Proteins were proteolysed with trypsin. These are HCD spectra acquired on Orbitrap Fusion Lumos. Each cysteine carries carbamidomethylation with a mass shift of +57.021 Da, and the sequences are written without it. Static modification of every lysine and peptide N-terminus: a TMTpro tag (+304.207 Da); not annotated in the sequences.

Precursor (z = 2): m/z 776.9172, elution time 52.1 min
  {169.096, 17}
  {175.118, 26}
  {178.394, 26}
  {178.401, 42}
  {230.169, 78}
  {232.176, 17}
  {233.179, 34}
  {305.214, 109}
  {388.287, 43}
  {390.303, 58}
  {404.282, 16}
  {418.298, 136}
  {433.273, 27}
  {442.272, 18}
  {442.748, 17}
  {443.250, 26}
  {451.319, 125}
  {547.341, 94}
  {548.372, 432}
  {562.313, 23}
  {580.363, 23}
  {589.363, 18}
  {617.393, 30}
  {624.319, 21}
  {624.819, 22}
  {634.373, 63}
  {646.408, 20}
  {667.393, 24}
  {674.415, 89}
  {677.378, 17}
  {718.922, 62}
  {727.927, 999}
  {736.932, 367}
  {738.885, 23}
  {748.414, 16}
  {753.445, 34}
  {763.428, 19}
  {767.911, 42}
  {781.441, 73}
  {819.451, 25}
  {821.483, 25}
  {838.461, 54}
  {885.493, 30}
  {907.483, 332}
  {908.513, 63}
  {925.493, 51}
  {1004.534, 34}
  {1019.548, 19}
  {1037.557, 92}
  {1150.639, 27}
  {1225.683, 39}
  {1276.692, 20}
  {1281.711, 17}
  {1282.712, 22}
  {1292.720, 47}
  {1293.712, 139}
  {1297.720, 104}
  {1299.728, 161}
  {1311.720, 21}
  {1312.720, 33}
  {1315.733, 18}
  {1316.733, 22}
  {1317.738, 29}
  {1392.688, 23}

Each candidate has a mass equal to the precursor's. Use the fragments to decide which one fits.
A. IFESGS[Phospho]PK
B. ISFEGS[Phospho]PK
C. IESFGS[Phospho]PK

C
Matched ions (b and y): 5 for A, 5 for B and 7 for C.

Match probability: 0.99
Fragment annotation:
727.927	precursor-H3PO4(2+)
548.372	y2
907.483	b6-H3PO4
418.298	b1
451.319	y1
305.214	whole tag
547.341	b2
1037.557	y7-H3PO4
674.415	y4-H3PO4
781.441	b4
908.513	y6-H3PO4
634.373	b3
390.303	a1
838.461	b5
767.911	precursor-H2O(2+)
753.445	a4
1004.534	b7-H3PO4
617.393	y3-H3PO4
821.483	y5-H3PO4
763.428	b4-H2O